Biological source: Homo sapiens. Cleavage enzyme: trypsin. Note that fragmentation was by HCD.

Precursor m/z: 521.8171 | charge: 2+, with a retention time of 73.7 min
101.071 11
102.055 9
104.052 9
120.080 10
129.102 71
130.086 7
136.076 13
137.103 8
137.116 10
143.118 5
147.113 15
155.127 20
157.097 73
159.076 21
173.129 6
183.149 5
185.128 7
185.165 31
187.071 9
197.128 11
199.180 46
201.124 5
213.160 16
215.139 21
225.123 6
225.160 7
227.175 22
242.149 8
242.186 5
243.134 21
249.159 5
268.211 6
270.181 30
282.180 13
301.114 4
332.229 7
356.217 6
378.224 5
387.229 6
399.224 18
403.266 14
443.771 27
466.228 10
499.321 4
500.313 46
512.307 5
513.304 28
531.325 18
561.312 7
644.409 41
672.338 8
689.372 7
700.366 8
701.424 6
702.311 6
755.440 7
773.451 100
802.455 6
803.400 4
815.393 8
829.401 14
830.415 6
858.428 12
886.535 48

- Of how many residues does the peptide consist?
  9 residues long.

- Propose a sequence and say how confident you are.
  (carb)-LIELQAGKK
Conf.: high
Close rivals: none

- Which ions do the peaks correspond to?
  y1 = 147.113, y3 = 332.229, y4 = 403.266, y5 = 531.325, y6 = 644.409, y7 = 773.451, y7++ = 387.229, y8 = 886.535, y8++ = 443.771, b1 = 157.097, b2 = 270.181, b3 = 399.224, b4 = 512.307, y1-NH3 = 130.086, y7-H2O = 755.440, y7-H2O++ = 378.224, a1 = 129.102, a2 = 242.186, precursor-NH3++ = 513.304, internal IE-CO = 215.139, internal IE-H2O = 225.123, internal LQ = 242.149, internal IE = 243.134, internal IEL = 356.217, imm Q = 101.071, imm E = 102.055